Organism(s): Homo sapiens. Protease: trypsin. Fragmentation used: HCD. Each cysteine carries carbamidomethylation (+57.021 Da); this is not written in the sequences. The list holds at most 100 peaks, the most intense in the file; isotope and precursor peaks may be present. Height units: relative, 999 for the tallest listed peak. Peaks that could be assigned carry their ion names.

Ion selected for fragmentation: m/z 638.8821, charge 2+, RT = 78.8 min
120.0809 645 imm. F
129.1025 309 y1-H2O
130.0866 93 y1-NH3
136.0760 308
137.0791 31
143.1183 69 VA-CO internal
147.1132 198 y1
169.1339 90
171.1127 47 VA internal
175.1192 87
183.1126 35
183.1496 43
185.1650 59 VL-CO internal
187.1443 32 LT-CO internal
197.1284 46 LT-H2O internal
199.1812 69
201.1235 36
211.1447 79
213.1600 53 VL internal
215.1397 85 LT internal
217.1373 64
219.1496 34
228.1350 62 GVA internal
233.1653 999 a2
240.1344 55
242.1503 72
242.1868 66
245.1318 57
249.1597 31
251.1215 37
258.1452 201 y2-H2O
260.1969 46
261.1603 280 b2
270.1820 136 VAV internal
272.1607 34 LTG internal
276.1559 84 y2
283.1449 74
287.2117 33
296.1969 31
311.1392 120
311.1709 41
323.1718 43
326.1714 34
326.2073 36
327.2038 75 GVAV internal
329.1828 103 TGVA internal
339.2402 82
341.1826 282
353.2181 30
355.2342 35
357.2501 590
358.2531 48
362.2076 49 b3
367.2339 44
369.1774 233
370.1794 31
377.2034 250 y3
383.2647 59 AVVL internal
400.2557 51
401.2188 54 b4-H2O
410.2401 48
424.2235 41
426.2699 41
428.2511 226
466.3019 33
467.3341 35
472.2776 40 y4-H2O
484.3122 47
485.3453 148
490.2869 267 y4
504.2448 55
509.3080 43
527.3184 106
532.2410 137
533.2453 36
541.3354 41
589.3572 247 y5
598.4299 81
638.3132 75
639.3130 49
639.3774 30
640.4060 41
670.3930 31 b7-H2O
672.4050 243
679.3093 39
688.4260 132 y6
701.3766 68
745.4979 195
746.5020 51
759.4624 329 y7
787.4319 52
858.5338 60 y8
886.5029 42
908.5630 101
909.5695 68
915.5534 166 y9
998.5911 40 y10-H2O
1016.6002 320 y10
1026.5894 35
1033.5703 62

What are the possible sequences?
FLTGVAVVLTEK
Confidence in the match: 99%
Other candidates: none